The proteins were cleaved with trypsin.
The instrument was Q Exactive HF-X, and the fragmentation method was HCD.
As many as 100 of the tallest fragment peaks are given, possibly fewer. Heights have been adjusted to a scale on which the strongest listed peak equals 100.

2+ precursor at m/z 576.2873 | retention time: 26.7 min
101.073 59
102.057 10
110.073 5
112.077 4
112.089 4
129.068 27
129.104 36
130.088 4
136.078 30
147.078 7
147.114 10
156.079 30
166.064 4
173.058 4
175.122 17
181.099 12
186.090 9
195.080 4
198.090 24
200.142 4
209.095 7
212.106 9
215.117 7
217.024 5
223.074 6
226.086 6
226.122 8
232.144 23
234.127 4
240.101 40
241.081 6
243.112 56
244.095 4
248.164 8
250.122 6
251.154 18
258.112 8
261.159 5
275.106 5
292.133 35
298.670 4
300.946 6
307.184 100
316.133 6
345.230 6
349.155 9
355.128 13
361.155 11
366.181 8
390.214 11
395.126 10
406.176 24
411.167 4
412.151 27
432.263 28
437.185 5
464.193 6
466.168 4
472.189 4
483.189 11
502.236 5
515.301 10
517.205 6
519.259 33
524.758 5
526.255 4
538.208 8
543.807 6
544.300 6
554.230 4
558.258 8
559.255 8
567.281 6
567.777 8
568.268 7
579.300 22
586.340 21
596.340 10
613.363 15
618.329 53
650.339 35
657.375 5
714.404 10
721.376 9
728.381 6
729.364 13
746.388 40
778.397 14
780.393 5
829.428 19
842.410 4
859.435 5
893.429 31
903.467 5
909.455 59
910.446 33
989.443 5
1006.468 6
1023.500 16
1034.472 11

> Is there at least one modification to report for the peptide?
Yes. Modification(s): carbamidomethylation on the N-terminus.

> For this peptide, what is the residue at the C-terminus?
It is arginine (R).

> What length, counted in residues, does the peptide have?
Residues: 9.

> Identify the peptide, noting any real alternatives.
(cam)-ANYQVENTR
Match confidence: very likely

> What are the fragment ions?
101.073 is a1; 909.455 is y7; 243.112 is b2; 618.329 is y5; 746.388 is y6; 519.259 is y4; 136.078 is Imm-Y; 129.068 is b1; 406.176 is b3; 175.122 is y1; 1023.500 is y8; 729.364 is y6-NH3; 390.214 is y3; 102.057 is Imm-E; 215.117 is a2; 226.086 is b2-NH3; 728.381 is y6-H2O; 567.281 is p-H2O++; 1006.468 is y8-NH3; 502.236 is y4-NH3; 112.089 is Imm-R-NH3

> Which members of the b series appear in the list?
b1, b2 and b3.

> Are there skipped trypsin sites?
No site was missed.